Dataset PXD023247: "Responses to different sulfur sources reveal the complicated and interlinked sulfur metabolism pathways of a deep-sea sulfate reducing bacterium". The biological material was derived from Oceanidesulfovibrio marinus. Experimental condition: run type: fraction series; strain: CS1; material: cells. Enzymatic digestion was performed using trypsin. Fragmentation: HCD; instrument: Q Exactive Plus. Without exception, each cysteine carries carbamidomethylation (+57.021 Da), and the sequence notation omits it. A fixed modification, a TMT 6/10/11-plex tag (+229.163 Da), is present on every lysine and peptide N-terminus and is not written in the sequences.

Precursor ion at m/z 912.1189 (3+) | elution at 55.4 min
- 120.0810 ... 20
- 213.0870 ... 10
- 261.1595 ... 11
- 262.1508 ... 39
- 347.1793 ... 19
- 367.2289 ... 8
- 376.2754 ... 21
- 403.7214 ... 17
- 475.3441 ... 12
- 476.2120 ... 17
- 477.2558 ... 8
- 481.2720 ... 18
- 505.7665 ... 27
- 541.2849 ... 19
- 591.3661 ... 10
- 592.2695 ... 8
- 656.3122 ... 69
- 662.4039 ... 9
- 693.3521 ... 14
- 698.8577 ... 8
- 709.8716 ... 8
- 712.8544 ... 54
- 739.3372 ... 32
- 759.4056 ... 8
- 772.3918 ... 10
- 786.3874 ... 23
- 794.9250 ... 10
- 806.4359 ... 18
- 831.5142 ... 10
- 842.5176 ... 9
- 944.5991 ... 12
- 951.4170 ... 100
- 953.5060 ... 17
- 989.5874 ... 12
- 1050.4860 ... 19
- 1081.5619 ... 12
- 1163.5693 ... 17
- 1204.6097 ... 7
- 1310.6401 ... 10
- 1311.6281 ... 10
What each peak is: 262.1508 (y2), 592.2695 (y6), 739.3372 (y7), 951.4170 (y9), 476.2120 (y9++), 1050.4860 (y10), 1163.5693 (y11), 1310.6401 (y12), 367.2289 (b1), 481.2720 (b2), 693.3521 (b4), 347.1793 (b4++), 806.4359 (b5), 403.7214 (b5++), 953.5060 (b6), 477.2558 (b6++), 505.7665 (b7++), 1081.5619 (b8), 541.2849 (b8++), 1311.6281 (b10), 656.3122 (b10++), 712.8544 (b11++), 786.3874 (b12++), 213.0870 (int. PD), 261.1595 (int. LF), 120.0810 (imm F)
Sequences that fit:
- HNPDLFGAN[Deamidated]DLFLVPDFGASDSR | 95%
Mass error: +4.1 ppm
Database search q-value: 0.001
Precursor neutral mass: 2733.335 Da